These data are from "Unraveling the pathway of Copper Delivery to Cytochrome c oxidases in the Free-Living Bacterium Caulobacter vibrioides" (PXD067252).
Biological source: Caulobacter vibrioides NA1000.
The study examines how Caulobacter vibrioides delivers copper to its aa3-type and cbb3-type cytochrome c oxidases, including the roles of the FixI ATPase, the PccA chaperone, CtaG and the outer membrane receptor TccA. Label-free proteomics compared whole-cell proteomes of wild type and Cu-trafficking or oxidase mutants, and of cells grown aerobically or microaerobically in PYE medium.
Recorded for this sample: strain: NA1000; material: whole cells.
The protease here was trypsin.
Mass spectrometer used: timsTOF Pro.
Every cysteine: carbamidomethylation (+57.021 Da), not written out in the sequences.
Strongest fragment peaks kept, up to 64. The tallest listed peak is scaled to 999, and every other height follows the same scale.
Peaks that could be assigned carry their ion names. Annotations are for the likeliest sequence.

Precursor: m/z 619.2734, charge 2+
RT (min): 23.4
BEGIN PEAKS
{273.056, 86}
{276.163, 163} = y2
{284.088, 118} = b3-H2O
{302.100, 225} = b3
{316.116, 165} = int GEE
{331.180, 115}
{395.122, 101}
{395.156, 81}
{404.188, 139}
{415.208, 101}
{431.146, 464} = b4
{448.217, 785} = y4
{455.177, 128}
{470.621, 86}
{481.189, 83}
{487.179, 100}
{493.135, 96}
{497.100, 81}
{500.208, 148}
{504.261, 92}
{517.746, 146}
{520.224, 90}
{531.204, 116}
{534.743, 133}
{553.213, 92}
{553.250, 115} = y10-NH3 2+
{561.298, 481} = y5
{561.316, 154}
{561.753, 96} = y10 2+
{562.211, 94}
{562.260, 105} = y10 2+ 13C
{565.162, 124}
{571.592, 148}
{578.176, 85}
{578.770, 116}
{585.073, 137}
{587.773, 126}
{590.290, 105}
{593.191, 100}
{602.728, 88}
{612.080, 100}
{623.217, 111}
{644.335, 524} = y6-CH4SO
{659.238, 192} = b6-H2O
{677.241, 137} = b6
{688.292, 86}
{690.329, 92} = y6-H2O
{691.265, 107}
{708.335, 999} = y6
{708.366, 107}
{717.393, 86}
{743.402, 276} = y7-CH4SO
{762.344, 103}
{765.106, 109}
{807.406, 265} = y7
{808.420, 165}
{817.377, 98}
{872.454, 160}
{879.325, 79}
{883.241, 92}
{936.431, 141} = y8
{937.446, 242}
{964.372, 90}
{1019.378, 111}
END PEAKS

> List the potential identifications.
DGEEVM[Oxidation]LGDTR
Probability: 0.99

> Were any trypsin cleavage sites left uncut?
None present.